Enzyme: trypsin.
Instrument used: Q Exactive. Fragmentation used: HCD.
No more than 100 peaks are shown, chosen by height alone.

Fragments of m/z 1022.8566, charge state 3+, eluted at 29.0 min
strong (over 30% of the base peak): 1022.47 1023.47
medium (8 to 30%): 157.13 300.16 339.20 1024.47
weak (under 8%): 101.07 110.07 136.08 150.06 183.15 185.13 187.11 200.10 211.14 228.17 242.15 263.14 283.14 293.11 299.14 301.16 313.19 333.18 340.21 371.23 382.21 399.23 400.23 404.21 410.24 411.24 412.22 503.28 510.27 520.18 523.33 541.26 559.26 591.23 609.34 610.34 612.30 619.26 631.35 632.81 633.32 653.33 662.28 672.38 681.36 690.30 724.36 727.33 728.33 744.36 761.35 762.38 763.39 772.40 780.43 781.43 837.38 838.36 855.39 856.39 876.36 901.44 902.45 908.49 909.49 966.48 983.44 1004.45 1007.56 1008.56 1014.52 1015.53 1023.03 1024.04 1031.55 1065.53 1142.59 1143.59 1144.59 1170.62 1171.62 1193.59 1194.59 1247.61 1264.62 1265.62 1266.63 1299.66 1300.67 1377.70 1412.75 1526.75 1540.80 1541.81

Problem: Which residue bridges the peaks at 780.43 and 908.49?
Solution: The gap is 128.06, which matches glutamine (Q), residue mass 128.06.

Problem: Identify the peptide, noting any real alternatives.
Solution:
- AIDVPGQVQVYELQPSNLEADQPLQAIM - high, 99%

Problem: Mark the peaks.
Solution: {"300.16": "b3", "339.20": "int(LQP)", "157.13": "a2", "399.23": "b4", "185.13": "b2", "371.23": "a4", "609.34": "int(PGQVQV)", "263.14": "y2", "410.24": "int(PLQA)", "1007.56": "b10", "101.07": "Imm-Q", "150.06": "y1", "1299.66": "b12", "510.27": "int(PGQVQ)", "541.26": "int(PSNLE)", "672.38": "y6", "908.49": "b9", "780.43": "b8", "283.14": "int(PGQ)", "301.16": "b3 isotope", "136.08": "Imm-Y", "1008.56": "b10 isotope", "1300.67": "b12 isotope", "681.36": "b7", "382.21": "int(VPGQ)", "1540.80": "b14", "612.30": "int(PSNLEA)", "523.33": "int(PLQAI)", "1541.81": "b14 isotope", "313.19": "int(LQA)", "299.14": "int(PSN)", "1170.62": "b11", "610.34": "int(PGQVQV) isotope", "340.21": "int(LQP) isotope", "412.22": "int(PSNL)", "1412.75": "b13", "909.49": "b9 isotope", "1171.62": "b11 isotope", "411.24": "int(PLQA) isotope", "1526.75": "y14", "781.43": "b8 isotope", "400.23": "b4 isotope"}

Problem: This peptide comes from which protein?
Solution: BAG family molecular chaperone regulator 3 (BAG3, O95817), residues 498 to 525.

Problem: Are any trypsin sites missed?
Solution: It has none.